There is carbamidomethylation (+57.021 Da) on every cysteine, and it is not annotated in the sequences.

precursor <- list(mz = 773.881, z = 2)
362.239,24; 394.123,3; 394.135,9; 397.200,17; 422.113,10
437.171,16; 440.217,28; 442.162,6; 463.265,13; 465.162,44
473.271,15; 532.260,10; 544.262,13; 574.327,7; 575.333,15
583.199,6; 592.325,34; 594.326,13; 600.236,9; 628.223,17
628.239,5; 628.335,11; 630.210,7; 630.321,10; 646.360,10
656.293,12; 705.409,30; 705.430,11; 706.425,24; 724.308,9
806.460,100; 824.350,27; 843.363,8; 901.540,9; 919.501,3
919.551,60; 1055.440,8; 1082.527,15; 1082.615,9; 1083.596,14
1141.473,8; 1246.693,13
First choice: ADDYYITITESKK
Reliability: 99%
PTMs: none
Molecular formula: C69H107N15O25
Explained intensity: 58%
Cleavages seen: 6 of 12
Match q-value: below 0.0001
Residues whose order the peaks leave open: A1-Y4, T9-E10, S11-K13
Labelled peaks: y7 (806.460), y8 (919.551), b4 (465.162), y5 (592.325), y6 (705.409), int(YYI) (440.217), b7-H2O (824.350), y3 (362.239), b5 (628.223), y4-H2O (473.271), y9 (1082.615), y8-H2O (901.540), y5-H2O (574.327), int(DYY) (442.162), int(DDY) (394.123)

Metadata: Sampled organism(s): Flavobacterium johnsoniae. Recorded for this sample: medium: CYE medium. The digestion used trypsin. Run on timsTOF Pro.